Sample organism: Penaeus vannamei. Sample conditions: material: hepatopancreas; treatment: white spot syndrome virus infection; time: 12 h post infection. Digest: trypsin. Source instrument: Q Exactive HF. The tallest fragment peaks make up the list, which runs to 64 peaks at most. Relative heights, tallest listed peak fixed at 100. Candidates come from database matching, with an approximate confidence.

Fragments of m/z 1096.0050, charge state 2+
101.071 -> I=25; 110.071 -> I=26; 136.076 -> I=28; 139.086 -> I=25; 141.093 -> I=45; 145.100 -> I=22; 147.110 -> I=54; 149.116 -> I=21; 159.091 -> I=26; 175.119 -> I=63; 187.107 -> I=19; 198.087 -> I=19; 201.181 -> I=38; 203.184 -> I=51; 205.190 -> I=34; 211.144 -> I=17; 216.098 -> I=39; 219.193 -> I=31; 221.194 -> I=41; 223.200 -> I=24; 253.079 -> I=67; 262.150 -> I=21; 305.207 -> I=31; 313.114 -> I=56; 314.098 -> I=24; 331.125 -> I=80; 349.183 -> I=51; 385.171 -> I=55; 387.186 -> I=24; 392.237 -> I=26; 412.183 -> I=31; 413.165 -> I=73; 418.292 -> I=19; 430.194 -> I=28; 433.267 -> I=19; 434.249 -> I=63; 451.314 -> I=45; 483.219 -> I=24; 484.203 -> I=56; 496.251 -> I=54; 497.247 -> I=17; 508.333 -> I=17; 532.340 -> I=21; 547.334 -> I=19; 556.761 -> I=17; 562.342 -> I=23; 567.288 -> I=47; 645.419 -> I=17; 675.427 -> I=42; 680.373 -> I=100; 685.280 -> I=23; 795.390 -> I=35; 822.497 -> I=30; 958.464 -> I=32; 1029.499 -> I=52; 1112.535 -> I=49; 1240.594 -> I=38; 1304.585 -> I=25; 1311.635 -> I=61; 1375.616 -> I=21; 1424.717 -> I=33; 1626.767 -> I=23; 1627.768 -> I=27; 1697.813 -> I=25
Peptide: QSDVASDLAQM(+15.99)AYDLAFSSR
Confidence: 99%
PTMs: oxidation on M11
Elemental formula: C92H143N25O35S
Monoisotopic mass: 2189.9899 Da
Precursor error: +2.5 ppm
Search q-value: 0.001
Organism: Penaeus vannamei
Stretches of unproven order: Q1-S2, A5-A9, Q10-M11, Y13-D14
Assignments:
m/z 101.07: a1
m/z 136.08: imm(Y)
m/z 175.12: y1
m/z 198.09: b2-18
m/z 216.10: b2
m/z 262.15: y2
m/z 313.11: b3-18
m/z 314.10: b3-17
m/z 331.13: b3
m/z 349.18: y3
m/z 387.19: int. ASDL
m/z 412.18: b4-18
m/z 413.17: b4-17
m/z 430.19: b4
m/z 483.22: b5-18
m/z 484.20: b5-17
m/z 496.25: y4
m/z 567.29: y5
m/z 680.37: y6
m/z 685.28: b7-18
m/z 958.46: y8
m/z 1029.50: y9
m/z 1112.54: y10-64
m/z 1240.59: y11-64
m/z 1304.59: y11
m/z 1311.64: y12-64
m/z 1424.72: y13-64
m/z 1626.77: y15-64
m/z 1627.77: y15-64 13C
m/z 1697.81: y16-64